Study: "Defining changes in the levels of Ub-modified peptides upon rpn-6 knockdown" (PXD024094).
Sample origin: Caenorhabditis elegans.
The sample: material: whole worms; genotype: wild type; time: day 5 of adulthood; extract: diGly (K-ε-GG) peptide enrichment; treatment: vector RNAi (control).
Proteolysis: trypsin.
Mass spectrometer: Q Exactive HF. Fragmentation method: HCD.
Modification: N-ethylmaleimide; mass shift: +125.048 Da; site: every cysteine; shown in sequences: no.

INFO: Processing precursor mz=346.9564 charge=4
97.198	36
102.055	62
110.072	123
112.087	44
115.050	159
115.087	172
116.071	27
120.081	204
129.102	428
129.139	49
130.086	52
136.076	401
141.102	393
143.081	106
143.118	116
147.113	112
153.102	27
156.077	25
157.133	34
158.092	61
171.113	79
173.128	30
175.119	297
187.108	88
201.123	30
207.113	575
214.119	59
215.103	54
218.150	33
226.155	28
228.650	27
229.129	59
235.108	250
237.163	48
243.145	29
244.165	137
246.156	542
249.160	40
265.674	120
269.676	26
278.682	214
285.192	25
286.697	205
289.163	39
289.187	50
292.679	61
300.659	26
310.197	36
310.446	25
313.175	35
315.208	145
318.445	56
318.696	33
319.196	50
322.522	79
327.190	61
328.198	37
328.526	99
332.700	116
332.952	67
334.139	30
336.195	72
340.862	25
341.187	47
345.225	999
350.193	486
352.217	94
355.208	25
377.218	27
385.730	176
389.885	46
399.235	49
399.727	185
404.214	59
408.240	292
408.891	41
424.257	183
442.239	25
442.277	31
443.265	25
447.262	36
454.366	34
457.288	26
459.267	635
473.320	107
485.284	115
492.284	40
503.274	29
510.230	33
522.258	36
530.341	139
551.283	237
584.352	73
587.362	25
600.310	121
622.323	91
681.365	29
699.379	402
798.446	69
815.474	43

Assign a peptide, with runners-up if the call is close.
#1 RKAEVDVK(gg)VAR (prob. 99%)

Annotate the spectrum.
[(175.12, "y1"), (246.16, "y2"), (345.23, "y3"), (587.36, "y4"), (485.28, "b4"), (243.15, "b4^2+"), (584.35, "b5"), (292.68, "b5^2+"), (699.38, "b6"), (350.19, "b6^2+"), (798.45, "b7"), (399.73, "b7^2+"), (158.09, "y1-17"), (229.13, "y2-17"), (328.20, "y3-17"), (681.37, "b6-18"), (341.19, "b6-18^2+"), (457.29, "a4"), (102.06, "imm(E)"), (112.09, "imm(R-17)")]

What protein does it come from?
Intermediate filament protein ifb-1 (ifb-1, Q19289), residues 148 to 158.

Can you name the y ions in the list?
y1, y2, y3 and y4.

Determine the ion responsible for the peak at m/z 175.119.
m/z 175.119 is labelled y1, which refers to the last residue (R), charge 1+.

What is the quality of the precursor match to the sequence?
By calculation the m/z is 346.9559, which means an error of +1.3 ppm.